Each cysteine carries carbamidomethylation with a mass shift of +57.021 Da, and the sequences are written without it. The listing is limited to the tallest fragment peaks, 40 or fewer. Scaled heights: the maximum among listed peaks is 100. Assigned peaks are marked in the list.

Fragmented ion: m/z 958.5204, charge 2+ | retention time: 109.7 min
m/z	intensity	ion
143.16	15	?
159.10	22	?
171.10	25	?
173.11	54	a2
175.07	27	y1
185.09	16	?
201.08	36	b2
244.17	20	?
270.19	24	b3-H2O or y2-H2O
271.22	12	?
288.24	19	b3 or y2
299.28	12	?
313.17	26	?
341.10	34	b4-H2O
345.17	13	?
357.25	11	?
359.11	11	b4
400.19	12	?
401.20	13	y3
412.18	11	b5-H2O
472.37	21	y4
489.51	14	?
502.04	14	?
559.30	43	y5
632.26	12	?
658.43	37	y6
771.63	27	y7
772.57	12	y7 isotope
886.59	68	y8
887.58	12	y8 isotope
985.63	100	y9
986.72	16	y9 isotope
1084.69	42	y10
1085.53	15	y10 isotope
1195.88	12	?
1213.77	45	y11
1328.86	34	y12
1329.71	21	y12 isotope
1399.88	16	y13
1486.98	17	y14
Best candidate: TVSAASADEVVDLVSALIR (99%)
Mods: none | Theoretical neutral mass: 1915.0262 Da | Mass error: +0.0 ppm | Backbone bonds with an ion: 15 of 18 | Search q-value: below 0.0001 | From protein: Peptidase M20 (MSMEG_4200, A0QZZ1) | Observed mass: 1915.026 Da | Order not shown by the fragments: T1-V2, S3-A4

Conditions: Organism of origin: Mycolicibacterium smegmatis. Sample details: material: whole cells; medium: Middlebrook 7H9; time: mid-exponential phase (OD600 0.8); genotype: wild type. Proteins were subjected to digestion with trypsin. The experiment used Orbitrap Fusion as its mass spectrometer. Fragment tolerance: 0.5 m/z.